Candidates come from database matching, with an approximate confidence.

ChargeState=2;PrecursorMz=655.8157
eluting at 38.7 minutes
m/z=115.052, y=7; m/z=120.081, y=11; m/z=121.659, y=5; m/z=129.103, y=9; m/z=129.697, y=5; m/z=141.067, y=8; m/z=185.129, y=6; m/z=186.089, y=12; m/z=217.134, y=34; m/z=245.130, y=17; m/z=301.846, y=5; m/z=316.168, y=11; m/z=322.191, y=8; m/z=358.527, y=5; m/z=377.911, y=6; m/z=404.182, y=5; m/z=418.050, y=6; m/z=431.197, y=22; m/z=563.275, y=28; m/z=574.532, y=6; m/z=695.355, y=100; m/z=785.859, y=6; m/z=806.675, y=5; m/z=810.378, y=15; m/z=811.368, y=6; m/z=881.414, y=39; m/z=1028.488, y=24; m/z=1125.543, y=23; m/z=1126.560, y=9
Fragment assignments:
| m/z | ion |
|---|---|
| 695.36 | y5 |
| 881.41 | y7 |
| 217.13 | internal PF-CO |
| 563.28 | y9++ |
| 1028.49 | y8 |
| 1125.54 | y9 |
| 431.20 | internal PFAD |
| 245.13 | internal PF |
| 810.38 | y6 |
| 186.09 | b2 |
| 316.17 | internal PFA |
| 120.08 | immonium F |
| 322.19 | y2 |
ID: ANPFADPFEFR (99%)
Elemental formula: C62H83N15O17
Monoisotopic mass: 1309.6091 Da
Precursor mass error: +5.9 ppm
Share of listed intensity explained: 78%
Cleavages seen: 6 of 10
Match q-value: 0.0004
Protein match: Methylenetetrahydrofolate reductase (SAMN02745219_00964, A0A1M6DLP4)
Cleavage: one end was not made by the enzyme
Stretches of unproven order: A1-N2, P7-E9, F10-R11

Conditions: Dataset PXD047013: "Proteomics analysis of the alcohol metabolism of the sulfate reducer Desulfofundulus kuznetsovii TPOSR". The sample under study is from Desulfofundulus sp. TPOSR. The sample: strain: TPOSR (DSM 110707); genome: GCF_011393055.1; material: cells; time: mid-exponential phase. The protease used was trypsin. Tandem mass spectra were obtained on Orbitrap Exploris 480 by means of HCD fragmentation.